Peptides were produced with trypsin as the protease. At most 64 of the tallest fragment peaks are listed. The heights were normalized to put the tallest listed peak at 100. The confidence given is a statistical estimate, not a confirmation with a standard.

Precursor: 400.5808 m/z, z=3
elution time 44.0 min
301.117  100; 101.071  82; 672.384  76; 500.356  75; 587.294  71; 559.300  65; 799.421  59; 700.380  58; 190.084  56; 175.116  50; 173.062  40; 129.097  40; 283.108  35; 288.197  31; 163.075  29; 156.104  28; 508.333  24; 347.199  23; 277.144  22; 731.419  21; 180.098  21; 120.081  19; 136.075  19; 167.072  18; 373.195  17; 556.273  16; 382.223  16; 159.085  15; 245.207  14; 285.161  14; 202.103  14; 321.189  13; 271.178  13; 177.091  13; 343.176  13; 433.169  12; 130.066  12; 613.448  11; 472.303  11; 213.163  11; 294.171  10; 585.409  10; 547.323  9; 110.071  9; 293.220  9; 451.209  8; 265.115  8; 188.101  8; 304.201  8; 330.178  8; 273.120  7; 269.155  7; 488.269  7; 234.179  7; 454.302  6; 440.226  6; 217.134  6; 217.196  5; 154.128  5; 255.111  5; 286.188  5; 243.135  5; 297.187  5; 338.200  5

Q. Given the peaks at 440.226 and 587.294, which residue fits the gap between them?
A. Gap: 147.068 | Match: phenylalanine (F) | Residue mass: 147.068

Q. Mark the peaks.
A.
672.384: a6
500.356: y4
587.294: b5
559.300: a5
700.380: b6
175.116: y1
120.081: F immonium
271.178: y2-17
343.176: b3
613.448: y5
440.226: b4

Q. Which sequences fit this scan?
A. AN(deam)RPFLVLIR
P(correct): 95%

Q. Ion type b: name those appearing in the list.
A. b3, b4, b5 and b6.

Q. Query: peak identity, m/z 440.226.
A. At m/z 440.226: b4, corresponding to the first 4 residues (ANRP), charge 1+.

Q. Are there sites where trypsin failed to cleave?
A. No, none.